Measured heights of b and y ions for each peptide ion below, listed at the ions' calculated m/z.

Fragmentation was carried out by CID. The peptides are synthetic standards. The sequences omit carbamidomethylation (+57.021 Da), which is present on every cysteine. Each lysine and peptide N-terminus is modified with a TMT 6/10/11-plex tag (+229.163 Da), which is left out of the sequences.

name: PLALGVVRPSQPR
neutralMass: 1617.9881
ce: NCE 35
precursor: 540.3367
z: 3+
mz: [175.119,272.172,292.661,400.230,420.246,440.307,469.780,487.262,498.291,511.344,518.347,554.833,566.874,584.315,590.352,610.390,624.428,646.893,674.419,681.450,722.945,780.518,839.485,879.586,995.574]
y: [0.039,0.066,0.053,0.026,0.026,0.132,0.026,0.053,0.053,0.342,0.342,0.053,0.066,0.881,0.158,0.118,0.158,0.184,1.000,0.540,0.224,0.368,0.013,0.092,0.013]
label: ["y1","y2","y5^2+","y3","y7^2+","b2","y8^2+","y4","y9^2+","b3","b8^2+","y10^2+","b9^2+","y5","y11^2+","b10^2+","b4","y12^2+","b11^2+","b5","b12^2+","b6","y7","b7","y9"]

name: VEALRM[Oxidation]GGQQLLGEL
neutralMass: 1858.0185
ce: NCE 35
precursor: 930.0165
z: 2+
mz: [329.239,458.281,529.318,544.334,594.324,642.402,658.353,672.393,701.380,714.895,765.901,771.437,798.503,799.948,800.451,857.473,864.469,1059.582,1187.640,1315.699,1401.752,1530.794]
y: [0.045,0.091,0.091,0.045,0.091,0.091,0.091,0.045,0.136,0.227,0.045,0.455,0.818,0.364,0.136,0.091,1.000,0.091,0.091,0.091,0.091,0.045]
label: ["b1","b2","b3","y5","b9^2+","b4","b10^2+","y6","y13^2+","b11^2+","y14^2+","b12^2+","b5","b13^2+","y7","y8","b14^2+","b8","b9","b10","y13","y14"]

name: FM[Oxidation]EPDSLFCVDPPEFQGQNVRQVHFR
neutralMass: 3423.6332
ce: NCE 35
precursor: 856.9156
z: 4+
mz: [524.274,581.301,613.652,620.837,651.994,653.317,685.017,738.360,750.369,758.400,787.383,822.921,825.078,842.474,865.396,871.448,919.974,924.782,952.428,977.488,1016.808,1027.022,1065.512,1107.037,1180.571,1212.581,1372.611,1471.680,1586.707]
y: [0.263,0.021,1.000,0.011,0.063,0.105,0.032,0.221,0.011,0.021,0.316,0.011,0.042,0.032,0.042,0.084,0.758,0.011,0.105,0.716,0.021,0.232,0.358,0.579,0.200,0.211,0.032,0.021,0.116]
label: ["b2","y14^3+","y15^3+","y10^2+","y16^3+","b3","y17^3+","y18^3+","b4","y12^2+","y19^3+","y13^2+","y20^3+","y6","b5","y14^2+","y15^2+","y23^3+","b6","y16^2+","y25^3+","y17^2+","b7","y18^2+","y19^2+","b8","b9","b10","b11"]

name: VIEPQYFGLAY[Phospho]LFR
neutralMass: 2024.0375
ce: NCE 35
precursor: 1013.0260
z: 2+
mz: [322.187,329.239,435.271,442.323,460.225,533.760,571.365,615.291,668.418,678.301,679.321,727.847,749.338,792.368,796.477,848.910,862.422,919.444,959.540,1066.512,1106.608,1163.630,1229.575,1276.714,1347.751,1357.634,1454.687,1583.729,1590.781,1696.813,1703.865,1850.933]
y: [0.080,0.220,0.050,0.320,0.080,0.080,0.670,0.110,0.170,0.170,0.080,0.290,0.300,0.250,0.420,0.700,0.260,0.380,1.000,0.310,0.350,0.180,0.340,0.340,0.280,0.340,0.870,0.110,0.110,0.260,0.030,0.120]
label: ["y2","b1","y3","b2","y7^2+","y8^2+","b3","y9^2+","b4","y4","y10^2+","y11^2+","y5","y12^2+","b5","y13^2+","y6","y7","b6","y8","b7","b8","y9","b9","b10","y10","y11","y12","b11","y13","b12","b13"]

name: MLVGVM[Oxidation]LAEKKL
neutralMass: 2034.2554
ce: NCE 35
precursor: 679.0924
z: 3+
mz: [423.812,573.363]
y: [0.500,1.000]
label: ["y3^2+","b3"]

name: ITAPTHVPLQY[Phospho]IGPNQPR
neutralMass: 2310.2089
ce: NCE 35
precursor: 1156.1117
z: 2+
mz: [343.254,400.230,444.302,514.273,515.339,576.763,611.326,612.392,633.306,644.385,668.347,713.440,781.432,799.896,822.442,850.498,898.946,934.464,949.567,956.500,984.988,1020.529,1024.461,1046.620,1069.056,1159.704,1265.604,1287.762,1362.657,1461.725,1530.792,1598.784,1643.876,1699.832,1700.897,1796.884,1797.950,1867.922,1911.993,1968.969]
y: [0.060,0.060,0.090,0.030,0.270,0.020,0.100,0.050,0.050,0.020,0.240,0.080,0.110,0.050,0.110,0.470,0.070,0.070,0.770,0.050,0.190,0.100,0.100,0.090,0.070,0.050,0.150,0.060,1.000,0.130,0.040,0.070,0.160,0.100,0.080,0.230,0.180,0.040,0.030,0.080]
label: ["b1","y3","b2","y4","b3","y9^2+","y5","b4","y10^2+","b10^2+","y6","b5","y7","y13^2+","b12^2+","b6","y15^2+","y16^2+","b7","b15^2+","y17^2+","b16^2+","y8","b8","b17^2+","b9","y10","b10","y11","y12","b11","y13","b12","y14","b13","y15","b14","y16","b15","y17"]

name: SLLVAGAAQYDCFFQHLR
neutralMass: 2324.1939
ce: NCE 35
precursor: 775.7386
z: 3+
mz: [277.164,288.203,317.202,350.698,424.232,425.262,430.286,504.248,543.370,553.320,561.761,642.439,643.293,700.389,707.322,713.476,742.841,770.497,806.870,841.534,842.388,847.457,891.923,912.572,948.465,1005.007,1007.488,1019.506,1040.630,1076.048,1122.515,1203.693,1285.578,1318.720,1413.637,1478.751,1484.674,1612.733,1625.819,1772.888,1900.947]
y: [0.020,0.140,0.050,0.020,0.050,0.470,0.170,0.550,0.660,0.550,0.230,1.000,0.750,0.680,0.310,0.760,0.430,0.030,0.180,0.880,0.440,0.380,0.060,0.660,0.060,0.130,0.440,0.440,0.530,0.740,0.750,0.120,0.590,0.300,0.190,0.040,0.070,0.020,0.020,0.020,0.030]
label: ["y4^2+","y2","b1","y5^2+","y6^2+","y3","b2","y7^2+","b3","y4","y8^2+","b4","y9^2+","y5","y10^2+","b5","y11^2+","b6","y13^2+","b7","y14^2+","y6","y15^2+","b8","y16^2+","y17^2+","y7","b16^2+","b9","b17^2+","y8","b10","y9","b11","y10","b12","y11","y13","b13","b14","b15"]

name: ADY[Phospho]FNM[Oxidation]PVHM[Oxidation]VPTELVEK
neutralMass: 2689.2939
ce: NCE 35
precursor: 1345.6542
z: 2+
mz: [376.276,416.234,505.318,604.387,659.264,700.799,717.471,774.317,806.332,812.453,823.851,846.513,872.377,885.970,920.375,922.901,942.992,947.561,987.422,1016.526,1043.964,1044.614,1067.411,1093.499,1138.041,1143.682,1158.020,1164.463,1195.554,1263.532,1290.718,1400.591,1427.777,1526.845,1547.626,1623.898,1646.695,1770.933,1844.795,1884.976,1973.838]
y: [0.100,0.080,0.150,0.050,0.040,0.030,0.170,0.010,0.040,0.040,0.030,0.050,0.070,0.040,0.170,0.090,0.040,0.100,0.170,0.080,0.090,1.000,0.280,0.090,0.300,0.280,0.080,0.060,0.130,0.250,0.220,0.150,0.270,0.010,0.060,0.310,0.310,0.050,0.010,0.090,0.040]
label: ["y1","b2","y2","y3","b3","b9^2+","y4","b10^2+","b4","y12^2+","b11^2+","y5","b12^2+","y13^2+","b5","b13^2+","y14^2+","y6","b14^2+","y15^2+","b15^2+","y7","b6","b16^2+","y16^2+","y8","b17^2+","b7","y17^2+","b8","y9","b9","y10","y11","b10","y12","b11","y13","b13","y14","b14"]

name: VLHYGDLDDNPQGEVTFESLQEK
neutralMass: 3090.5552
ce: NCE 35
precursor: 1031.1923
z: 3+
mz: [329.239,376.276,400.237,442.323,457.750,505.318,514.292,571.806,579.382,629.319,633.377,655.364,686.341,734.867,742.445,746.461,748.396,799.466,812.425,827.407,833.493,860.951,891.928,914.493,917.973,941.463,962.536,975.486,991.987,1065.521,1089.542,1109.604,1130.042,1142.604,1147.055,1173.558,1175.566,1210.652,1230.100,1257.631,1294.129,1309.720,1325.627,1358.651,1371.674,1382.169,1438.763,1468.727,1495.784,1596.786,1623.843,1653.807,1720.896,1782.850,1834.938,1949.965]
y: [0.030,0.180,0.010,0.030,0.050,0.210,0.010,0.090,0.090,0.160,0.330,0.020,0.270,0.050,0.060,0.150,0.020,0.250,0.020,0.190,0.450,0.560,0.280,0.160,0.150,1.000,0.360,0.080,0.210,0.140,0.050,0.300,0.660,0.100,0.030,0.190,0.030,0.490,0.210,0.220,0.320,0.230,0.130,0.340,0.300,0.020,0.040,0.090,0.150,0.050,0.030,0.020,0.040,0.010,0.030,0.010]
label: ["b1","y1","b5^2+","b2","b6^2+","y2","b7^2+","b8^2+","b3","b9^2+","y3","y9^2+","b10^2+","b11^2+","b4","y4","y11^2+","b5","y12^2+","b13^2+","y5","y13^2+","b14^2+","b6","y14^2+","b15^2+","y6","y15^2+","b16^2+","b17^2+","y17^2+","y7","b18^2+","b8","y18^2+","b19^2+","y19^2+","y8","b20^2+","b9","b21^2+","y9","y21^2+","b22^2+","b10","y22^2+","y10","b11","y11","b12","y12","b13","y13","b14","y14","y15"]

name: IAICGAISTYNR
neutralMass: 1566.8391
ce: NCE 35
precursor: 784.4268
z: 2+
mz: [289.162,343.254,377.198,414.291,452.225,527.375,553.273,640.305,687.406,744.428,753.389,815.465,824.426,881.448,928.549,1015.581,1041.478,1116.628,1154.562,1225.599,1279.692,1393.735]
y: [0.030,0.600,0.060,0.740,0.040,0.520,0.100,0.320,0.270,0.180,0.700,0.440,0.080,0.380,0.540,0.150,0.770,0.070,0.480,1.000,0.040,0.200]
label: ["y2","b1","y6^2+","b2","y3","b3","y4","y5","b4","b5","y6","b6","y7","y8","b7","b8","y9","b9","y10","y11","b10","b11"]

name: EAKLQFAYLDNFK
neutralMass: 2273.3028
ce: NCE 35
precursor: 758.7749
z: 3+
mz: [359.213,376.276,376.711,394.258,430.250,433.253,450.800,514.784,523.344,588.363,623.882,637.387,687.866,705.413,744.408,752.414,761.955,787.508,819.469,865.498,876.490,900.592,923.037,950.024,958.556,1028.651,1099.599,1175.719,1246.756,1374.725,1409.819,1487.810]
y: [0.090,0.270,0.120,0.050,0.030,0.030,0.130,0.400,0.190,0.460,1.000,0.510,0.010,0.850,0.090,0.230,0.030,0.040,0.860,0.220,0.200,0.040,0.030,0.150,0.140,0.360,0.130,0.030,0.140,0.020,0.010,0.010]
label: ["b1","y1","y4^2+","b3^2+","b2","y5^2+","b4^2+","y6^2+","y2","b6^2+","b7^2+","y3","y9^2+","b8^2+","y10^2+","y4","b9^2+","b3","b10^2+","y5","b11^2+","b4","y11^2+","b12^2+","y12^2+","b5","y7","b6","b7","y9","b8","y10"]